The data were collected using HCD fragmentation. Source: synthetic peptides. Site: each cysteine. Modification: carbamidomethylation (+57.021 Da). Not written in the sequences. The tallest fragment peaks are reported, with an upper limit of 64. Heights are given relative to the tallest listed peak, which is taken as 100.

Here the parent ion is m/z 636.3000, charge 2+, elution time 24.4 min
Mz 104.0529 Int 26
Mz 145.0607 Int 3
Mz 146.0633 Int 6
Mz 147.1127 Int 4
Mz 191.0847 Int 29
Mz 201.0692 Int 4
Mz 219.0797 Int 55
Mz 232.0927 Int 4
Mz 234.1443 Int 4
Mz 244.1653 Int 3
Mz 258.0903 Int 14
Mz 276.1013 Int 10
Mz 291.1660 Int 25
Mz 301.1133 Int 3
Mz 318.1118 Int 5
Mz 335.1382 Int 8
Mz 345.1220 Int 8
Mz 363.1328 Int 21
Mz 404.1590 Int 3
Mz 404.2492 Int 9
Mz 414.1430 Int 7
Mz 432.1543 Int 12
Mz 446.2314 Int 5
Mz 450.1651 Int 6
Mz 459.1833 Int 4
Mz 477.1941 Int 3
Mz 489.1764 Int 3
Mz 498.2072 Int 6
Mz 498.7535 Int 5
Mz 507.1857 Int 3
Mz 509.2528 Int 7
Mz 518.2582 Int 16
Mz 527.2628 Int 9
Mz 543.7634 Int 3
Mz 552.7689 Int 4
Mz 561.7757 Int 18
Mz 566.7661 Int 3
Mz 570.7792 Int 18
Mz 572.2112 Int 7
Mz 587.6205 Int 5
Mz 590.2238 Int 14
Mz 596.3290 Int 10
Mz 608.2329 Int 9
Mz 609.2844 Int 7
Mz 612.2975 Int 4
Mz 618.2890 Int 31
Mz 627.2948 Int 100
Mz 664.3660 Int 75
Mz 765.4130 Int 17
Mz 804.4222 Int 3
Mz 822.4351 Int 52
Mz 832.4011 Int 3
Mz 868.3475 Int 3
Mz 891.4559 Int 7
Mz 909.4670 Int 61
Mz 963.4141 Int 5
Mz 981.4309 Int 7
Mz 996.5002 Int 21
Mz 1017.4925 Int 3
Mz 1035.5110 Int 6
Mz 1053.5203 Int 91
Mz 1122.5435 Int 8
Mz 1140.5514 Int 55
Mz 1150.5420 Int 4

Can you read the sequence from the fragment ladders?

Precursor neutral mass is 1270.585 Da (m/z 636.3000, charge state 2+).

Starting from water plus a proton (19.018), the y series reads from the C-terminus:
y1 147.1127: +128.0949 = K
y2 234.1443: +87.0316 = S
y3 291.1660: +57.0217 = G
y4 404.2492: +113.0832 = L/I
y6 664.3660: +260.1168 = a gap that could be L/I + M(+15.99), or P + Y
y7 765.4130: +101.0470 = T
y8 822.4351: +57.0221 = G
y9 909.4670: +87.0319 = S
y10 996.5002: +87.0332 = S
y11 1053.5203: +57.0201 = G
y12 1140.5514: +87.0311 = S
From the final y ion to the whole peptide (MH+): 131.04 = M

We read the b series from the N-terminus, starting from a proton (1.007):
b2 219.0797: +218.0724 = a gap that could be A + M(+15.99), or M + S
b3 276.1013: +57.0216 = G
b4 363.1328: +87.0315 = S
b5 450.1651: +87.0323 = S
b6 507.1857: +57.0206 = G
b7 608.2329: +101.0472 = T
b9 868.3475: +260.1146 = a gap that could be L/I + M(+15.99), or P + Y
b10 981.4309: +113.0834 = L/I
Beyond the last b ion, up to the whole peptide (MH+, less water): 272.15 = an unassigned stretch

Partial sequence: MSGSSGT[260.1146 Da]LGSK. Mass does not tell L from I, so L stands for either.

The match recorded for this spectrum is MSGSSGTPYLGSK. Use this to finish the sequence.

260.1146 = PY (calculated 260.116)
The peptide's calculated mass is 1270.586 Da.

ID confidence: firm, 99%
Fragment assignments: imm(M) (104.05), internal-SG (145.06), y1 (147.11), a2 (191.08), b2-H2O (201.07), b2 (219.08), internal-SGS (232.09), y2 (234.14), b3-H2O (258.09), b3 (276.10), y3 (291.17), a4 (335.14), b4-H2O (345.12), b4 (363.13), y4 (404.25), b5-H2O (432.15), y9-H2O²⁺ (446.23), b5 (450.17), b6-H2O (489.18), y10²⁺ (498.75), b6 (507.19), y11-H2O²⁺ (518.26), y11²⁺ (527.26), y12-H2O²⁺ (561.78), y12²⁺ (570.78), b7-H2O (590.22), b7 (608.23), precursor-H2O²⁺ (627.29), y6 (664.37), y7 (765.41), y8-H2O (804.42), y8 (822.44), b9 (868.35), y9-H2O (891.46), y9 (909.47), b10-H2O (963.41), b10 (981.43), y10 (996.50), y11-H2O (1035.51), y11 (1053.52), y12-H2O (1122.54), y12 (1140.55)